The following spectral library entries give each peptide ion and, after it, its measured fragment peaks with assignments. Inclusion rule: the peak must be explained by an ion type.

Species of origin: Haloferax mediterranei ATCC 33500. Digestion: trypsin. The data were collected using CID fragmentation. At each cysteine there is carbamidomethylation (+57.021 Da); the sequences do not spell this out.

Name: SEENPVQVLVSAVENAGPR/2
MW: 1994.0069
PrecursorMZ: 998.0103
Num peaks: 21
86.094 67 immonium L/I
189.089 58 a2
325.185 71 internal-PVQ
424.257 25 internal-PVQV
443.140 26 b4-NH3
643.309 46 y6
767.316 34 b7-NH3
768.423 33 y15^2
784.353 84 b7
813.420 49 y8
825.452 41 y16^2
882.447 27 y9-H2O
883.413 58 b8
900.452 73 y9
982.483 49 y10-NH3
989.498 55 precursor-NH3^2
1095.562 74 b10
1112.604 100 y11
1211.673 87 y12
1339.728 62 y13
1481.736 31 b14
P(correct): 99%

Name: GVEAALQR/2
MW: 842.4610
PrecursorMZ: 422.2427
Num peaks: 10
72.080 44 immonium V
86.096 19 immonium L/I
157.096 100 b2
175.119 26 y1
244.154 28 y4^2
344.194 21 y6^2
428.212 32 b5
487.304 29 y4
558.332 60 y5
687.373 53 y6
P(correct): 90%

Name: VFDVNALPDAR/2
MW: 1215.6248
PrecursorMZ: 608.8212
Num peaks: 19
70.064 44 immonium P
72.079 34 immonium V
86.096 73 immonium L/I
175.118 41 y1
215.101 41 internal-DV
219.147 99 a2
246.155 42 y2
362.172 72 b3
398.239 20 internal-VNAL
433.241 19 a4
458.233 100 y4
461.236 14 b4
559.276 29 y10^2
571.322 35 y5
642.352 38 y6
646.330 14 b6
756.396 95 y7
970.495 56 y9
1117.564 16 y10
P(correct): 99%